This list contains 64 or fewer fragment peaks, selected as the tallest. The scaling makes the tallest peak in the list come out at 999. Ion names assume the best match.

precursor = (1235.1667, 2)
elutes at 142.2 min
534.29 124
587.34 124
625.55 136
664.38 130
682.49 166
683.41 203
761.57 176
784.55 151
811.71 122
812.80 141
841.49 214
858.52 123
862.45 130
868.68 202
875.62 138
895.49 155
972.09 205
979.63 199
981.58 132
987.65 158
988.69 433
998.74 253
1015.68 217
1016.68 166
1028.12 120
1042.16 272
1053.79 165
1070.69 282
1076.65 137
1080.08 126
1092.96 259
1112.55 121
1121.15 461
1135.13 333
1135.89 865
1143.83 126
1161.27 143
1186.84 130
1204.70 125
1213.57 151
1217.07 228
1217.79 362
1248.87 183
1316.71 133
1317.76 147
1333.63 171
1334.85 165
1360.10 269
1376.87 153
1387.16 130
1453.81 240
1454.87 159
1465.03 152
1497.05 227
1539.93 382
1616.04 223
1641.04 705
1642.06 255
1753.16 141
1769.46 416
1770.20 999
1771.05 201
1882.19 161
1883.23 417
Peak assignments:
ion	m/z
y5	625.55
y6	761.57
y7	875.62
y8	988.69
y9	1135.89
y10	1248.87
y11	1376.87
y12	1539.93
y13	1641.04
y14	1770.20
y15	1883.23
y16(2+)	998.74
y17(2+)	1042.16
y18(2+)	1070.69
y19(2+)	1121.15
b6	587.34
y7-17	858.52
y14-17	1753.16
b7-18	682.49
b7-17	683.41
b10-17	1076.65
b11-17	1204.70
b12-18	1316.71
b12-17	1317.76
y13 isotope	1642.06
y14 isotope	1771.05
Proposed sequence: NNTGSLIETYQIFLNK[+8.0142]LEDLK[+8.0142] [0.99]
Mods: a heavy SILAC label on K16 and a heavy SILAC label on K21; Matched intensity: 52%; Cleavages seen: 15 of 20; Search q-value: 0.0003; Organism: Staphylococcus aureus; Residues the ladder does not order: L17-K21

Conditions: Species sampled: Staphylococcus aureus subsp. aureus str. Newman. Proteins were cut into peptides with trypsin. Frag. method: CID. Fragment m/z values are accurate only to about 0.5.